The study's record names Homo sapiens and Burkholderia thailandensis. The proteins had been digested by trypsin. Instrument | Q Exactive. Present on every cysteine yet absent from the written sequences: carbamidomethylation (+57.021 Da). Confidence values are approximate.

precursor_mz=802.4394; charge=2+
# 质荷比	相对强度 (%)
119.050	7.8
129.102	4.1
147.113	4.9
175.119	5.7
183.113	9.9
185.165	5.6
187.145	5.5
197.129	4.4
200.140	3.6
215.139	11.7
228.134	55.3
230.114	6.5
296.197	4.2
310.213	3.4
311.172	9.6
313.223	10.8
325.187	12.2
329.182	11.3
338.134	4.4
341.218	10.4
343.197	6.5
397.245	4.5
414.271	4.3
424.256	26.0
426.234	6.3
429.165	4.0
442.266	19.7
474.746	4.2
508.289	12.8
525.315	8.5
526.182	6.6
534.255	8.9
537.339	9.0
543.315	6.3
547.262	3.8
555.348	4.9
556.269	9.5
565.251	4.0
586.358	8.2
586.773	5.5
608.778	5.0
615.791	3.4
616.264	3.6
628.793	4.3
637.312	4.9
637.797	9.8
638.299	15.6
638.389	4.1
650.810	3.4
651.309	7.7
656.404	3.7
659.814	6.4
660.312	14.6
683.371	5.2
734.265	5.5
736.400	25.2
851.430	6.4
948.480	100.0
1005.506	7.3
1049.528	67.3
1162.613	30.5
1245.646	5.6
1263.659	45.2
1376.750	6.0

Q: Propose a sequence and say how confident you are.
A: GAVITLTPDVEGYLR (0.99)

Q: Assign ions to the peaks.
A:
175.119	y1
508.289	y4
736.400	y6
851.430	y7
948.480	y8
474.746	y8(2+)
1049.528	y9
1162.613	y10
1263.659	y11
1376.750	y12
228.134	b3
341.218	b4
442.266	b5
555.348	b6
656.404	b7
1245.646	y11-H2O
424.256	b5-H2O
537.339	b6-H2O
638.389	b7-H2O
200.140	a3
313.223	a4
414.271	a5
187.145	int. IT-CO
197.129	int. IT-H2O
215.139	int. IT

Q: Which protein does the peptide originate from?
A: 30S ribosomal protein S1 (rpsA, A0AAW9CY54, Burkholderia thailandensis), residues 474 to 488.

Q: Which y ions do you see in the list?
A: y1, y4, y6, y7, y8, y9, y10, y11 and y12.